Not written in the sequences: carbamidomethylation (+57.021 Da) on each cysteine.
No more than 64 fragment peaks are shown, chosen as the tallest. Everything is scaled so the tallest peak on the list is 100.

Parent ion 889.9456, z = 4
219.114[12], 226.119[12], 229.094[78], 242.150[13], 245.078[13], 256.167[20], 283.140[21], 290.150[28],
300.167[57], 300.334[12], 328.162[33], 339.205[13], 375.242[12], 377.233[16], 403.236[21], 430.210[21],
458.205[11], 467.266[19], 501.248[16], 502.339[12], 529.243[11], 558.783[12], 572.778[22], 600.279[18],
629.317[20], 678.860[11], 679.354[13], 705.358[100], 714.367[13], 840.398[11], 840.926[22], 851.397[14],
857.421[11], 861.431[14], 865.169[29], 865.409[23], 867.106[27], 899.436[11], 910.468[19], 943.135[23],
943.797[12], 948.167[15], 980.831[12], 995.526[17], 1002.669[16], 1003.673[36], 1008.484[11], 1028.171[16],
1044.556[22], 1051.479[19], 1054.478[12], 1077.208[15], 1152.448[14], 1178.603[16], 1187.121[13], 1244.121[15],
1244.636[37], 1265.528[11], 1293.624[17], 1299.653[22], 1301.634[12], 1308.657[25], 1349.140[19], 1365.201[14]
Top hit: GGNVFAALIQDQS[Phospho]EEEEEEEK[Label:2H(4)]HPPK[Label:2H(4)]PAK[Label:2H(4)]PEK[Label:2H(4)] - 0.90
Molecular formula: C150H219[2H]16N40O57P | Calculated monoisotopic mass: 3555.7462 Da | Error: +2.0 ppm | Intensity explained: 42% | Source protein: ATP-binding cassette sub-family F member 1 (ABCF1, Q8NE71) | Order not fixed by the main ion series: F5-A7, I9-Q10, D11-H22, P23-K28, P29-K31
Matched peaks:
229.09  b3
300.17  a4
1244.64  y21-H3PO4^2
1003.67  y9
328.16  b4
290.15  FAA internal
1308.66  y22-H3PO4^2
943.14  y23^3
403.24  FAAL internal
256.17  AAL internal
1349.14  y22-NH3^2
600.28  b7-NH3
1293.62  y21^2
377.23  y3
1077.21  y27^3
1365.20  y23-H3PO4^2
861.43  y29^4
1187.12  y20-H3PO4^2
502.34  y9^2
980.83  y24^3
529.24  b6-NH3
458.21  b5-NH3

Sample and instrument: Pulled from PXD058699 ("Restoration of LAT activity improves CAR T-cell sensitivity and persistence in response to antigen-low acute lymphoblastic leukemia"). The sample under study is from Homo sapiens. The sample: strain: Jurkat (CD22BBz CAR clone) co-incubated with NALM6; material: cells; time: 15 min co-incubation; extract: phosphopeptides (TiO2 and Fe-NTA enrichment); fraction: high pH fraction 6. Enzyme: trypsin. Data were collected with HCD fragmentation on Q Exactive HF-X.